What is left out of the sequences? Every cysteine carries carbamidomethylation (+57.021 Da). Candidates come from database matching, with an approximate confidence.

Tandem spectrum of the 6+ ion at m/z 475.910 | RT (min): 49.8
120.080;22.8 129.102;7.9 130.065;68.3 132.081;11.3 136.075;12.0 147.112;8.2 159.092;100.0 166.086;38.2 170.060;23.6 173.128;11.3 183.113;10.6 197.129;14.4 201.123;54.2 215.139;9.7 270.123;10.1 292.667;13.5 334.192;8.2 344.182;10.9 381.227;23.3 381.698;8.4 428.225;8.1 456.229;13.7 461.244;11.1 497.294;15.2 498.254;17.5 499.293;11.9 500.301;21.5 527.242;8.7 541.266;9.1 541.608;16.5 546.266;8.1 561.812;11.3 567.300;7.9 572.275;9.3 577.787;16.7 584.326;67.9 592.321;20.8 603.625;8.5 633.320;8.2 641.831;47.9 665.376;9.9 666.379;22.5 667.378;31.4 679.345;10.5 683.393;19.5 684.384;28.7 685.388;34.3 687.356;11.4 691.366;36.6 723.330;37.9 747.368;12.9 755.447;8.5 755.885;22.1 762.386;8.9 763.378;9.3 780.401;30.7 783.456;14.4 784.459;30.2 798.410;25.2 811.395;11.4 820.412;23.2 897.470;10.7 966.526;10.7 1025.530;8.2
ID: EIRPNSTVQWEEVCRPWVSGHRK
Match confidence: 99%
Competing matches: none found
PTMs: only the fixed ones
Monoisotopic mass: 2849.4144 Da
Bond coverage: 13 of 22
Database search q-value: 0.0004
From protein: Coagulation factor XIII A chain (F13A1, P00488)
Position in protein: 683-705
Organism: Homo sapiens
Precursor neutral mass: 2849.416 Da
Peak assignments: y1-H2O = 129.102 | y1 = 147.112 | immonium W = 159.092 | internal-TV-CO = 173.128 | internal-TV-H2O = 183.113 | internal-TV = 201.123 | a2 = 215.139 | y5^2 = 292.667 | b3-H2O = 381.227 | y10^3 = 428.225 | y11^3 = 461.244 | y4 = 497.294 | y9^2 = 561.812 | y5-NH3 = 567.300 | y5 = 584.326 | b5-H2O = 592.321 | y10-NH3^2 = 633.320 | y10^2 = 641.831 | y6-H2O = 665.376 | b6-H2O = 679.345 | y6 = 683.393 | y11^2 = 691.366 | y12-NH3^2 = 747.368 | y12^2 = 755.885 | b7-H2O = 780.401 | b7 = 798.410 | y13-H2O^2 = 811.395 | y13^2 = 820.412 | b8 = 897.470 | y8 = 966.526 | b9 = 1025.530

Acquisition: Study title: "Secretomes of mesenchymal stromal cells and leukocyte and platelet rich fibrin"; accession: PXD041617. Source species: Homo sapiens. Experimental condition: material: L-PRF conditioned medium; extract: conditioned medium, 3 kDa ultrafiltration. enzyme=trypsin. Instrument used: LTQ Orbitrap Elite. Fragmentation used: HCD.